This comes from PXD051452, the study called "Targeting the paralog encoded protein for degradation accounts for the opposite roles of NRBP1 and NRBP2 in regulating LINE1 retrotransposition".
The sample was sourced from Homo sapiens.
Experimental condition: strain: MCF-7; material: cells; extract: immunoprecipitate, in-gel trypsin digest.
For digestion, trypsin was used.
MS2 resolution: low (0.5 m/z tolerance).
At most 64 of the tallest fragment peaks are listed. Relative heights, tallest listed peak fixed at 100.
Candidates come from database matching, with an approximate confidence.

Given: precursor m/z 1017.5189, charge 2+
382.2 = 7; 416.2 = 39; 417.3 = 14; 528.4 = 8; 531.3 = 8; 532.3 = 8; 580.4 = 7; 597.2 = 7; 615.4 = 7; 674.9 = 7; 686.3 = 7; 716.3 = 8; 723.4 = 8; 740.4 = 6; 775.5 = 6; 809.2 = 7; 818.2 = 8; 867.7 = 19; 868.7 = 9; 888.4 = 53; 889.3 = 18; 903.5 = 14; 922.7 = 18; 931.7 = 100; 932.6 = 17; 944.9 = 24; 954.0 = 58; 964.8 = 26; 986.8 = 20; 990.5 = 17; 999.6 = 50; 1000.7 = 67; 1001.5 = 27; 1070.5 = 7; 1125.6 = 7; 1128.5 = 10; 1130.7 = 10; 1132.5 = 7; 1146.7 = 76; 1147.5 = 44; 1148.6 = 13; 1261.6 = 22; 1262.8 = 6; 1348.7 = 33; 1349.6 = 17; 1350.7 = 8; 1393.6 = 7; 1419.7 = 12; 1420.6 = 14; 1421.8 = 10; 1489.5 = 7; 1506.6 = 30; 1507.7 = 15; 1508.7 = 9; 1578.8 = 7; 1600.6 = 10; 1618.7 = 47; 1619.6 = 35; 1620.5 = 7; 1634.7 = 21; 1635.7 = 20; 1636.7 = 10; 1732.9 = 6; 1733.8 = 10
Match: GDKVGASASDGSVC(cam)VLDLRK (prob. 99%)
Monoisotopic mass: 2033.0212 Da; Bond coverage: 11 of 19; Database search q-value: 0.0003
Fragment matches: 382.2 b4-H2O, 416.2 y3, 417.3 y3+i, 528.4 b6, 531.3 y4, 597.2 b7-H2O, 615.4 b7, 674.9 y12^2, 686.3 b8, 818.2 y16^2, 867.7 y17^2, 888.4 b10, 889.3 b10+i, 903.5 y7, 922.7 y18-H2O^2, 931.7 y18^2, 1128.5 y10-H2O, 1146.7 y10, 1147.5 y10+i, 1261.6 y11, 1348.7 y12, 1349.6 y12+i, 1419.7 y13, 1506.6 y14, 1507.7 y14+i, 1600.6 b17-H2O, 1618.7 b17, 1619.6 b17+i, 1634.7 y16, 1635.7 y16+i, 1733.8 y17